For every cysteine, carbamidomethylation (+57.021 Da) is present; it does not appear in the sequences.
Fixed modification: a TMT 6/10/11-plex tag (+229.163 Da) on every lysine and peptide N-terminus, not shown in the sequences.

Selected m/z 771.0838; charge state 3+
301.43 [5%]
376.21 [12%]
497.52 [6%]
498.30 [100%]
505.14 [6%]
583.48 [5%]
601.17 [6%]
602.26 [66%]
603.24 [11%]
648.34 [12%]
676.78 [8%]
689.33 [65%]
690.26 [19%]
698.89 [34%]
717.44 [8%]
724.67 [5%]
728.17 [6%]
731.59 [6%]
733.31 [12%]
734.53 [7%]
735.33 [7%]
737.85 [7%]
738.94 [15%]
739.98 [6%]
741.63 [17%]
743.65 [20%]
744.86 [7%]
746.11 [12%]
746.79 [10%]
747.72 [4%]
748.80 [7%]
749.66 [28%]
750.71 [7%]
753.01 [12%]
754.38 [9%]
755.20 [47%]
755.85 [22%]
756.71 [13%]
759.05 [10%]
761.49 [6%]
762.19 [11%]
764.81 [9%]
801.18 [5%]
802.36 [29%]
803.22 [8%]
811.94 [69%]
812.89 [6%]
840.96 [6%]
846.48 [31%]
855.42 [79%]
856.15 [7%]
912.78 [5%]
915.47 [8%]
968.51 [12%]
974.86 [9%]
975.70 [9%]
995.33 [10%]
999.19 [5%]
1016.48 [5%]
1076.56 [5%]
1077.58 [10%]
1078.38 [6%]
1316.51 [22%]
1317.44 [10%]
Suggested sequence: FRSPYDGNETLLSPEK
Assignment confidence: 0.99
Modifications: only the fixed ones
Chemical formula: C98[13C]8H165N23[15N]2O32
Calculated mass: 2310.2262 Da
Bond coverage: 10 of 15
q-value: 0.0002
Source protein: Queuine tRNA-ribosyltransferase catalytic subunit 1 (QTRT1, Q9BXR0)
Protein positions: 127-142
Protein's organism: Homo sapiens
Measured neutral mass: 2310.230 Da
Peak assignments: 376.21 -> y1, 498.30 -> b6²⁺, 505.14 -> y2, 602.26 -> y3, 648.34 -> b9²⁺, 689.33 -> y4, 690.26 -> y4+i, 698.89 -> b10²⁺, 717.44 -> b4, 746.79 -> b11-NH3²⁺ or b11-H2O²⁺, 755.20 -> b11²⁺, 802.36 -> y5, 803.22 -> y5+i, 811.94 -> b12²⁺, 846.48 -> y13²⁺, 855.42 -> b13²⁺, 915.47 -> y6, 995.33 -> b6, 1016.48 -> y7, 1316.51 -> y10, 1317.44 -> y10+i

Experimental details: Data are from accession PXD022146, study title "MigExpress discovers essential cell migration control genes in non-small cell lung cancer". The sample originates from Homo sapiens. Recorded for this sample: material: cultured cells (cell lysate); medium: RPMI with 10% FBS. Cleavage enzyme: trypsin. Mass spectrometer: Orbitrap Fusion Lumos. Fragmentation method: CID. Fragment m/z values are accurate only to about 0.5.